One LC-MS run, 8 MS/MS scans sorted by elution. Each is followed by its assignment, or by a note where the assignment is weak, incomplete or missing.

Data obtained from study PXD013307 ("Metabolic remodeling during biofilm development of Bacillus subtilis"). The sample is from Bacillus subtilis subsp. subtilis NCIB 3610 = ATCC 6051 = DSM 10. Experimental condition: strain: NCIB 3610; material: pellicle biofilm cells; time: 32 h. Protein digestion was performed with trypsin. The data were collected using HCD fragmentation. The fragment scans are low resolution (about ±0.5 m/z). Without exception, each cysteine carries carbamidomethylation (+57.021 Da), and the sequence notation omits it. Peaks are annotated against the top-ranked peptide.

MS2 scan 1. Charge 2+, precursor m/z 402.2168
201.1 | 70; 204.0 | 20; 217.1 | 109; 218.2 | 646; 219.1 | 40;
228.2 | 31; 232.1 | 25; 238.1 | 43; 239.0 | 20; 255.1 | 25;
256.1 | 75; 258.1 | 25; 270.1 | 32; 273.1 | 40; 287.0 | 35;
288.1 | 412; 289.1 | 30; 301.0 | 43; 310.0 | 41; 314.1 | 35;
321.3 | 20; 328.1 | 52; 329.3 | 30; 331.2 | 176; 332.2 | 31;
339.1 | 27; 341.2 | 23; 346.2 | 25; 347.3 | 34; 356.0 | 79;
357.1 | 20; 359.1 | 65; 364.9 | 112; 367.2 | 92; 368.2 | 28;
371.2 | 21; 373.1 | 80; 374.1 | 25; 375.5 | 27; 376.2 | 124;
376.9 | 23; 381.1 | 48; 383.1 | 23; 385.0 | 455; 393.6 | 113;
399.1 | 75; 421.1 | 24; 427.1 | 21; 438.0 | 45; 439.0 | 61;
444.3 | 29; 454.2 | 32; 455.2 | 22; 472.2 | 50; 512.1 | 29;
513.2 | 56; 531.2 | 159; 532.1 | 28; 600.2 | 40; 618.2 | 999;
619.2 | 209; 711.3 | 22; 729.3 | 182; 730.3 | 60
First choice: no confident match

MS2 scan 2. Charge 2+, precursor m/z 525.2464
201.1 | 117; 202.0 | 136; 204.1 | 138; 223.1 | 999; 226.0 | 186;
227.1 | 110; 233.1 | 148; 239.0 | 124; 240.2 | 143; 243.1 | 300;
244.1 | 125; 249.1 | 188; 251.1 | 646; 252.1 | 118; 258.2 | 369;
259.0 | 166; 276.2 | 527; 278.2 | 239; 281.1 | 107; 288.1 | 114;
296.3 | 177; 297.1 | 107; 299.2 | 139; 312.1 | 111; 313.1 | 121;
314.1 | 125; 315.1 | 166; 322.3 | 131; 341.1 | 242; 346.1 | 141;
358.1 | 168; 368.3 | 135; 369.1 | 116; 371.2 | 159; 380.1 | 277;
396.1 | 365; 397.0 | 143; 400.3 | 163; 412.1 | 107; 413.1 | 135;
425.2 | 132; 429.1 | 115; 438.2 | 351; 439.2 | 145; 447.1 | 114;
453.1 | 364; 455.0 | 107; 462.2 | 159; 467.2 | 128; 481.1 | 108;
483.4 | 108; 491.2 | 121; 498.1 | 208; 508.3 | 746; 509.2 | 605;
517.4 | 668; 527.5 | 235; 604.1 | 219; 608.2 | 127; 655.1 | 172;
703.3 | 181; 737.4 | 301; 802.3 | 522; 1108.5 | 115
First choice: no peptide assigned

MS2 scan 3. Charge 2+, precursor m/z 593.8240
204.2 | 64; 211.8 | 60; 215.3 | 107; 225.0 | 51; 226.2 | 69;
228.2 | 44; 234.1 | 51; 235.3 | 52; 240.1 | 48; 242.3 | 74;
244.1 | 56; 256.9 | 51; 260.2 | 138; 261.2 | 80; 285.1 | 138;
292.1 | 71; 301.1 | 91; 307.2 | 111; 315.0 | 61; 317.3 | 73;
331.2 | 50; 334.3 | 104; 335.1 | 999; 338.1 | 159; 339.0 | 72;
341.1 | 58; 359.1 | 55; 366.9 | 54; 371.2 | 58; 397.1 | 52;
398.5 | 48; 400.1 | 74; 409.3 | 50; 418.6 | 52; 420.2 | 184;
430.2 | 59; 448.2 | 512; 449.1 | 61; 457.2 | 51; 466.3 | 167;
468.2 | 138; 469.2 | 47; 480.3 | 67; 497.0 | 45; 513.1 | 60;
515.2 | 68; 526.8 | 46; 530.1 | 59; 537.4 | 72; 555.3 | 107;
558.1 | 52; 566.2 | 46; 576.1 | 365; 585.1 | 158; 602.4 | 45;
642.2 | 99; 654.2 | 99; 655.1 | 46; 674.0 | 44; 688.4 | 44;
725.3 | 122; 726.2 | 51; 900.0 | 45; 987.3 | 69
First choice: no confident match

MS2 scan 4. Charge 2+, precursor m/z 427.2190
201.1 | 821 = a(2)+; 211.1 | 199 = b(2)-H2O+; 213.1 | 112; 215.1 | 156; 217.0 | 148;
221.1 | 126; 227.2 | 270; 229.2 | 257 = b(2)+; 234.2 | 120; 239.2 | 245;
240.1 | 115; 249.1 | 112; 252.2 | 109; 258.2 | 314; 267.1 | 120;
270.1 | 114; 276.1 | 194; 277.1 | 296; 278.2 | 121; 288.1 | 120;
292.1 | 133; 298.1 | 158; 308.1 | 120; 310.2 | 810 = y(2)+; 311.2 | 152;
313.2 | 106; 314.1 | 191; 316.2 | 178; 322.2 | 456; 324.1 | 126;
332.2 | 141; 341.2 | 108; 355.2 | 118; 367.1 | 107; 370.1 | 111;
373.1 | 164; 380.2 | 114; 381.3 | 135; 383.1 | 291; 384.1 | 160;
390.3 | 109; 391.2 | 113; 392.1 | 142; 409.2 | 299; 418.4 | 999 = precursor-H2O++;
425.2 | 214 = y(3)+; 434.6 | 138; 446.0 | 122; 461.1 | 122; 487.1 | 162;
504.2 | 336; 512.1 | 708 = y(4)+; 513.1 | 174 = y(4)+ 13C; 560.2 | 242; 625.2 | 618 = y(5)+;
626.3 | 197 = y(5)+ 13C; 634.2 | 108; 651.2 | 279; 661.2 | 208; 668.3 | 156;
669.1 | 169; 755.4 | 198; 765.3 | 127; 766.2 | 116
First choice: EVLSDYK - more likely than not

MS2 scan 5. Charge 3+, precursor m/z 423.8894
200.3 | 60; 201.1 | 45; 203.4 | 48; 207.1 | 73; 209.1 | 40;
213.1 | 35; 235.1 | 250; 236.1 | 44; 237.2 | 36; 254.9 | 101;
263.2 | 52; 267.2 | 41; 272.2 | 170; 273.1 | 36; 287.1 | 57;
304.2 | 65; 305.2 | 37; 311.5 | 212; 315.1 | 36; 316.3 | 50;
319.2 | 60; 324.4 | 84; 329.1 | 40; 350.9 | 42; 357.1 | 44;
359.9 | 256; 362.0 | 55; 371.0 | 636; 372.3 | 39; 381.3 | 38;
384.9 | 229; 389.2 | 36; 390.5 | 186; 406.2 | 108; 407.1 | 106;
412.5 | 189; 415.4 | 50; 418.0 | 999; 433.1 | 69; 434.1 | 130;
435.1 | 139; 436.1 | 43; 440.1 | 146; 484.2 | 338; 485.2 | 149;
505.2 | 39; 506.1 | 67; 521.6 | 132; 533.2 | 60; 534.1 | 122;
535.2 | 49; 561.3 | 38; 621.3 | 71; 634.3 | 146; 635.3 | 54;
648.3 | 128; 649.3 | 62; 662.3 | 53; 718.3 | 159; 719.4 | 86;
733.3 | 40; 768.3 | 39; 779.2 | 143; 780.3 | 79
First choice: no peptide assigned

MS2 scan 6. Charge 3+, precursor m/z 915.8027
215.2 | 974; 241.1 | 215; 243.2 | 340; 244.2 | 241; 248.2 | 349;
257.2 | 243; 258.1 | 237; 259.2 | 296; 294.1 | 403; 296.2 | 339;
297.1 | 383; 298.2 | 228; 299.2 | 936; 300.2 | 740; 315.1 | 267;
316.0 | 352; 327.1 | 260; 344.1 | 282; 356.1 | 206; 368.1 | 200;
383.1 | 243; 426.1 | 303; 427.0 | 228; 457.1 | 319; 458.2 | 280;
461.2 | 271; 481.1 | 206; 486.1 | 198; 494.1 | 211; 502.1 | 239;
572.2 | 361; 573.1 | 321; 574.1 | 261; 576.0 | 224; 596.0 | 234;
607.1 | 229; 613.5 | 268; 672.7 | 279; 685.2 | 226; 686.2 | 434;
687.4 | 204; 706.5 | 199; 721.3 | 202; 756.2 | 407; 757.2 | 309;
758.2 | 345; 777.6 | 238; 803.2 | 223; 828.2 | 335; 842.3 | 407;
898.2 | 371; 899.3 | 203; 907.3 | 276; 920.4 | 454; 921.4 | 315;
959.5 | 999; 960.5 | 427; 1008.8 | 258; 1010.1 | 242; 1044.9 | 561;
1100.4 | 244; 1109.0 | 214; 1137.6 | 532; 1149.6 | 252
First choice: none found

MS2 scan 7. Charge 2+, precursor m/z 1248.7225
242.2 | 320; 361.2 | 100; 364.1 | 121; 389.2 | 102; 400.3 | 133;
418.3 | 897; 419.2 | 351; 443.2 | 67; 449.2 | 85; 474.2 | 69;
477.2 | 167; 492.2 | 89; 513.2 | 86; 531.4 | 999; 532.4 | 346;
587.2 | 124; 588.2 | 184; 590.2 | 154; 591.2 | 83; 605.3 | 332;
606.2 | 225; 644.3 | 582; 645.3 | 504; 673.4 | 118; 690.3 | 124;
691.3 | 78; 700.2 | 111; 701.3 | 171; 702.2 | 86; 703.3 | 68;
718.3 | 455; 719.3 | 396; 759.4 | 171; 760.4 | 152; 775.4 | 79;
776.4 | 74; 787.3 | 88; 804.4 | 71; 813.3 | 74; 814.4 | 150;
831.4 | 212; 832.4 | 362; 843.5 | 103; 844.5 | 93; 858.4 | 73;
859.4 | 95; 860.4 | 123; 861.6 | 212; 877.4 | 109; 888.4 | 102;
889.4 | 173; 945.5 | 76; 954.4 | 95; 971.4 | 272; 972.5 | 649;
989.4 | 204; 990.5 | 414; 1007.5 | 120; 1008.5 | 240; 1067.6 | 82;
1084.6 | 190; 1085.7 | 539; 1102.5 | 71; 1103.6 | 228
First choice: none found

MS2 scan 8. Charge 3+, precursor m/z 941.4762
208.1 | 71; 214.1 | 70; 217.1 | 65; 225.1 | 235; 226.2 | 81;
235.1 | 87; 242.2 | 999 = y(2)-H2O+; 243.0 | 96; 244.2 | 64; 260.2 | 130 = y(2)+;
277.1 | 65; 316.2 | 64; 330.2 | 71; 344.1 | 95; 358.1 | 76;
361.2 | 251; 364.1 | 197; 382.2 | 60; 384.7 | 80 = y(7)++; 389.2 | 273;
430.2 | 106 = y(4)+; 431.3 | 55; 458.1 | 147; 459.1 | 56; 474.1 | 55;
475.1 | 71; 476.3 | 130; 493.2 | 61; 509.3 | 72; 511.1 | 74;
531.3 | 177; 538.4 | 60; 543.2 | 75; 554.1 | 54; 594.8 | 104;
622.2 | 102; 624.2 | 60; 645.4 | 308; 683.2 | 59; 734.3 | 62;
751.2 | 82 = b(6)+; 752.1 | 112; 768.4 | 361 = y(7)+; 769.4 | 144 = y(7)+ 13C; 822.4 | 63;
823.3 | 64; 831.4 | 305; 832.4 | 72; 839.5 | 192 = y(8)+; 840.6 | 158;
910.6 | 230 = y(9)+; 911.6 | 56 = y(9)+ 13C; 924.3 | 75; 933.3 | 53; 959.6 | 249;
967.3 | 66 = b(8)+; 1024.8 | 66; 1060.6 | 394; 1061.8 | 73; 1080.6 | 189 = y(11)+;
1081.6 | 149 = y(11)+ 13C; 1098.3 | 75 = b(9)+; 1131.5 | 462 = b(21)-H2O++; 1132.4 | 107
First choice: LLDDMYDTMLEMDGVGLAAPQIGILK - highly likely
Mass error: +4.1 ppm; Protein match: Peptide deformylase 1 (defA, P94462)